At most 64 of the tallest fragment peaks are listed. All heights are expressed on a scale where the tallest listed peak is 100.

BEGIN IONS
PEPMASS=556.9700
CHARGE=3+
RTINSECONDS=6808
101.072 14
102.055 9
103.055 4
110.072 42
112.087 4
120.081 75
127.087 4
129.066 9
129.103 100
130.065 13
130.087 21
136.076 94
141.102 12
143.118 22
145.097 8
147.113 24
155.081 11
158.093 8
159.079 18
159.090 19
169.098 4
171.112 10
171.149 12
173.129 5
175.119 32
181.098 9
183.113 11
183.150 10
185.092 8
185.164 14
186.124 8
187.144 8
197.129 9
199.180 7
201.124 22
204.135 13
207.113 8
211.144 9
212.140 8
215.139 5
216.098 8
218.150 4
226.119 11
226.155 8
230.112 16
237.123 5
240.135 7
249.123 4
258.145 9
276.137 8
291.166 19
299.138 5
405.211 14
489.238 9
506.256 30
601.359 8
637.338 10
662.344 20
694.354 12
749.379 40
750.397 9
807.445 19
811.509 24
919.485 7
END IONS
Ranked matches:
1. M(+15.99)KTFIIGISGVTNSGK (99%)
Molecular formula: C73H125N19O23S
Error: -2.1 ppm
Explained intensity: 42%
Cleavages seen: 11 of 15
Protein's organism: Homo sapiens
Residues whose order the peaks leave open: M1-K2, T3-I5, G10-V11
Fragment annotation: 120.08 immonium F, 129.10 y1-18, 130.09 y1-17, 147.11 y1, 186.12 y2-18, 204.14 y2, 212.14 b2-64, 240.14 internal-GIS-18, 258.15 internal-GIS, 276.14 b2, 291.17 y3, 405.21 y4, 506.26 y5, 637.34 b5, 662.34 y7, 749.38 y8, 807.45 b7, 919.49 y10

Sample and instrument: Sample organism: Homo sapiens. The sample: material: peripheral blood mononuclear cells; treatment: untreated control; extract: cytoplasmic proteins; method: LC-MS/MS, Q Exactive. The digest was prepared with trypsin. Fragmentation | HCD.